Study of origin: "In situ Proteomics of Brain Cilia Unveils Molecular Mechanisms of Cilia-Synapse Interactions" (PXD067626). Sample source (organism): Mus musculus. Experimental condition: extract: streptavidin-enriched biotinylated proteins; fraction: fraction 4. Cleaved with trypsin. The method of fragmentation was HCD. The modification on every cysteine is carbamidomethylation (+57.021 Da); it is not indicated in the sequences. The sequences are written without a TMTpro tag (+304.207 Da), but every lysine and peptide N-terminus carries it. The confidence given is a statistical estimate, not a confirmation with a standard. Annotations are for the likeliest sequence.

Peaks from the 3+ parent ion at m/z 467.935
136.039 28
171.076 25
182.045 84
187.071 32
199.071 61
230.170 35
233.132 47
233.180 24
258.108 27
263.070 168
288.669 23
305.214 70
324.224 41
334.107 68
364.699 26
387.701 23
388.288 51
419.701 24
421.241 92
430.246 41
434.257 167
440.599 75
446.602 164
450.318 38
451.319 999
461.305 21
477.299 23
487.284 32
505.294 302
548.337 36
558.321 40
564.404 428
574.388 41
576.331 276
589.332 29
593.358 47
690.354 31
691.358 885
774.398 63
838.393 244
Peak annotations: 451.319 is y1; 564.404 is y2; 434.257 is b1; 505.294 is b2; 576.331 is b3; 691.358 is b4; 838.393 is b5; 487.284 is b2-H2O; 558.321 is b3-H2O; 774.398 is b5-CH4SO; 477.299 is a2; 548.337 is a3; 446.602 is p-CH4SO³⁺; 187.071 is internal AD; 258.108 is internal AAD; 263.070 is internal DM(+15.99); 334.107 is internal ADM(+15.99); 305.214 is intact tag
Candidate peptides:
1. EAADM(+15.99)LK (0.99)
Chemical formula: C48[13C]14H106N10[15N]4O19S
Monoisotopic mass: 1400.7830 Da
Backbone bonds with an ion: 6 of 6
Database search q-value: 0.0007
Precursor neutral mass: 1400.783 Da
Order not fixed by the main ion series: none